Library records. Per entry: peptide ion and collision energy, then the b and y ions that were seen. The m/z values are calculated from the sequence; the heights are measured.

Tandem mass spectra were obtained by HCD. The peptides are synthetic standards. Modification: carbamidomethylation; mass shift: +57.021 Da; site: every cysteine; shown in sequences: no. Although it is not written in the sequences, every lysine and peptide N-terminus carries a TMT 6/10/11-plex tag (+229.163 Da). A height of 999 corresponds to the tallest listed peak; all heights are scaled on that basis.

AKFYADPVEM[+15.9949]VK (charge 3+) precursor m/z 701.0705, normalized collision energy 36
301.207 10 b1
329.736 30 b2++
376.276 120 y1
403.270 50 b3++
474.275 20 y6++
475.344 80 y2
484.802 100 b4++
520.321 70 b5++
577.834 999 b6++
622.380 30 y3
626.361 70 b7++
658.465 20 b2
675.895 80 b8++
740.416 70 b9++
751.422 50 y4
805.534 20 b3
850.491 10 y5
947.543 80 y6
968.597 20 b4
1039.634 30 b5
1154.661 130 b6
1350.782 10 b8

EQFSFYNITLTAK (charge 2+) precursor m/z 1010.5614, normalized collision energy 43
359.213 849 b1
376.276 999 y1
447.313 340 y2
487.271 809 b2
548.361 370 y3
634.340 420 b3
661.445 190 y4
721.372 589 b4
762.492 180 y5
868.440 400 b5
875.576 40 y6
1031.504 170 b6
1145.547 310 b7
1152.683 50 y8
1258.631 60 b8
1359.678 40 b9

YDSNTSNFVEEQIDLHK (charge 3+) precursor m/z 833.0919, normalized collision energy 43
257.171 310 y2++
313.713 40 y3++
371.226 20 y4++
376.276 999 y1
393.234 150 b1
508.260 490 b2
513.335 669 y2
595.292 250 b3
626.419 290 y3
709.335 460 b4
741.446 220 y4
810.383 220 b5
854.530 70 y5
897.415 200 b6
982.588 20 y6
1011.458 589 b7
1111.631 20 y7
1158.526 140 b8
1240.673 20 y8
1257.595 30 b9
1339.742 20 y9
1386.637 20 b10

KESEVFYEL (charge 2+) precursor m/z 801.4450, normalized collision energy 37
132.102 30 y1
261.145 20 y2
424.208 10 y3
466.776 999 b4++
516.310 909 b5++
587.428 40 b1
589.845 869 b6++
671.376 200 b7++
716.471 30 b2
735.898 150 b8++
803.503 20 b3
932.545 130 b4
1031.614 110 b5
1178.682 80 b6
1341.745 10 b7

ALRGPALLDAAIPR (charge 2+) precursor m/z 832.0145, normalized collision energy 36
175.119 110 y1
272.172 290 y2
301.207 80 b1
385.256 30 y3
414.291 60 b2
454.798 10 b7++
456.293 30 y4
511.340 20 b8++
527.330 999 y5
568.853 250 b9++
570.393 120 b3
604.372 280 b10++
625.372 30 y12++
627.414 30 b4
639.890 569 b11++
642.357 30 y6
681.914 20 y13++
696.432 210 b12++
744.959 40 b13++
755.441 30 y7
868.525 20 y8
908.588 10 b7
1036.615 70 y10
1093.636 230 y11
1136.699 709 b9
1207.736 40 b10
1249.738 10 y12
1278.773 150 b11
1391.857 130 b12

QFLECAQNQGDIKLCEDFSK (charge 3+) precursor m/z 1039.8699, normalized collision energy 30
358.229 285 b1
376.276 214 y1
463.308 71 y2
505.297 214 b2
610.376 571 y3
618.381 214 b3
725.403 71 y4
742.913 214 y8++
747.424 285 b4
799.455 999 y9++
854.446 71 y5
856.968 71 y10++
885.479 214 y11++
907.455 143 b5
949.508 71 y12++
978.492 214 b6
996.025 357 b13++
1006.530 214 y13++
1014.476 214 y6
1052.567 214 b14++
1070.559 143 y14++
1106.078 143 y15++
1106.550 214 b7
1127.560 285 y7
1132.582 71 b15++
1186.093 285 y16++
1197.103 71 b16++
1220.593 71 b8
1250.614 285 y17++
1254.617 642 b17++
1307.156 214 y18++
1348.652 71 b9
1371.667 71 b19++
1380.691 357 y19++
1484.818 71 y8
1520.700 285 b11

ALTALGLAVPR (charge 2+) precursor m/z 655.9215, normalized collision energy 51
175.119 579 y1
272.172 639 y2
301.207 959 b1
371.240 60 y3
414.291 500 b2
442.277 80 y4
515.339 689 b3
555.361 30 y5
586.376 999 b4
612.383 80 y6
699.460 370 b5
725.467 40 y7
756.482 899 b6
796.504 50 y8
869.566 80 b7
897.552 30 y9
940.603 20 b8
1010.636 20 y10

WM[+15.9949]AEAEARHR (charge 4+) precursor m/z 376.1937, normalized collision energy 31
156.593 20 y2++
175.119 829 y1
234.643 10 y3++
270.162 749 y4++
312.178 190 y2
334.683 90 y5++
370.202 999 y6++
416.250 619 b1
434.723 649 y7++
470.241 839 y8++
563.285 360 b2
634.322 140 b3
668.359 10 y5
739.396 20 y6

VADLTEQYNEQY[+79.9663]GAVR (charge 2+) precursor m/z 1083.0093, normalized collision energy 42
175.119 440 y1
274.187 60 y2
329.239 430 b1
345.224 60 y3
400.276 210 b2
402.246 120 y4
515.303 999 b3
628.387 190 b4
645.276 70 y5
729.434 160 b5
773.334 40 y6
858.477 150 b6
902.377 20 y7
986.536 140 b7
1016.420 50 y8
1149.599 40 b8
1179.483 40 y9
1263.642 20 b9
1392.684 30 b10
1650.716 20 y13